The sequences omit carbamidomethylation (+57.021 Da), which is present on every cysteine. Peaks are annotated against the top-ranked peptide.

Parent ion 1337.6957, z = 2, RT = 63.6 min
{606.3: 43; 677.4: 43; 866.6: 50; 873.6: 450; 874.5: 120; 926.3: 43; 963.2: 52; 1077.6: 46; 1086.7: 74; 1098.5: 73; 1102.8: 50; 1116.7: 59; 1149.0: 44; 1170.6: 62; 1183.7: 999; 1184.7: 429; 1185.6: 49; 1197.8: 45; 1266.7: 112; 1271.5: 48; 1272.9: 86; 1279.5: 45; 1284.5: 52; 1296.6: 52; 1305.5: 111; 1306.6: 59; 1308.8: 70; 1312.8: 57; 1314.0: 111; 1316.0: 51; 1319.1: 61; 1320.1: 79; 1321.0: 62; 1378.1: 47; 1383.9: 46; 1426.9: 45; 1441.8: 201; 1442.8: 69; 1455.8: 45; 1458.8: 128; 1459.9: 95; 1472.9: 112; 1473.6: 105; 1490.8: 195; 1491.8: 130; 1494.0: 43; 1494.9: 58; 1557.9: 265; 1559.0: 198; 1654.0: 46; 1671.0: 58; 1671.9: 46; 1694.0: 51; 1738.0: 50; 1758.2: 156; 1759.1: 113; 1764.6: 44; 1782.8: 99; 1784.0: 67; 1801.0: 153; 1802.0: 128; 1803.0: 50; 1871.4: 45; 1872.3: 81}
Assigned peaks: 606.3 [y6], 677.4 [y7], 873.6 [y9], 874.5 [y9 isotope], 1086.7 [y12], 1098.5 [b11-18], 1116.7 [b11], 1183.7 [y13], 1184.7 [y13 isotope], 1197.8 [b12-18], 1312.8 [y14-18], 1441.8 [y15-17], 1442.8 [y15-17 isotope], 1458.8 [y15], 1459.9 [y15 isotope], 1472.9 [b14-18], 1490.8 [b14], 1491.8 [b14 isotope], 1557.9 [y16], 1559.0 [y16 isotope], 1654.0 [y17-17], 1671.0 [y17], 1671.9 [y17 isotope], 1782.8 [b18-18], 1801.0 [b18], 1802.0 [b18 isotope]
ID: ALN[Deamidated]GMDSLLSIVQM[Oxidation]PGGVPVATTSIGK picked at isotope +1 [90%]
Modifications: deamidation on N3 and oxidation on M14
Share of listed intensity explained: 64%
Protein match: N5-carboxyaminoimidazole ribonucleotide mutase (purE, P12044)
Order taken from the database: A1-S10, Q13-M14, G16-V18, P19-V20, T22-K27

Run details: Species sampled: Bacillus subtilis subsp. subtilis str. 168. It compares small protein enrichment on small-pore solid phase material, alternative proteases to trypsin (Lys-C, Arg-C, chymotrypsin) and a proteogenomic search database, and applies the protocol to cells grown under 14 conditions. Sample conditions: strain: 168 trp+; material: cells (intracellular proteins); extract: Lys-C digest; method: LTQ Orbitrap Elite, CID. Digest: trypsin. Fragmentation | CID. MS2 resolution: low (0.5 m/z tolerance).